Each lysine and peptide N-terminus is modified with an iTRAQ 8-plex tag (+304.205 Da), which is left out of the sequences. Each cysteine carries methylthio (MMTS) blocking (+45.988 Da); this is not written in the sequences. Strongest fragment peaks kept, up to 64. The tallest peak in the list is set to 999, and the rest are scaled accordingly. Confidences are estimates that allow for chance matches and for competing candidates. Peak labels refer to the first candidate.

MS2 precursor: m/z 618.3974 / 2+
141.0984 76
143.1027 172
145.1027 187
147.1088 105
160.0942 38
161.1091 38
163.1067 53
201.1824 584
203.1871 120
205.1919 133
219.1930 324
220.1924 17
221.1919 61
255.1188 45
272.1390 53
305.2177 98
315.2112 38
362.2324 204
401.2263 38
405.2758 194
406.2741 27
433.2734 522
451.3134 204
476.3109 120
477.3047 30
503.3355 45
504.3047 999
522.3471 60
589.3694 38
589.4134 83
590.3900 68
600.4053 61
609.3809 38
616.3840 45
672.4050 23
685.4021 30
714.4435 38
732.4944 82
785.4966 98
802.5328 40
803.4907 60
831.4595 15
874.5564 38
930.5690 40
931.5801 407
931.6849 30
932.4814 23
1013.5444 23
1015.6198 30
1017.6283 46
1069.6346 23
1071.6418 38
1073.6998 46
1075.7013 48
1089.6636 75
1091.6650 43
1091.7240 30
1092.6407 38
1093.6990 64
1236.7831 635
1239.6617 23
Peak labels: b1 362.2324, a2 405.2758, b2 433.2734, y1 451.3134, a3 476.3109, b3 504.3047, y2 522.3471, b5 714.4435, y4 732.4944, b6 785.4966, y6 874.5564
Proposed peptides:
1. GAAIPAK [strong, 95%]
Mods: only the fixed ones
Formula: C42[13C]14H98N14[15N]2O14
Calculated mass: 1234.7859 Da
Mass error: -4.6 ppm
Cleavages seen: 5 of 6
Protein: Nucleolin (NCL, P19338)
Residues: 126-132
Order not fixed by the main ion series: I4-P5

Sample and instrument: Origin (species): Homo sapiens. Experimental condition: strain: Calu-3; material: cells. Protein cleavage by trypsin. MS/MS acquired on TripleTOF 5600.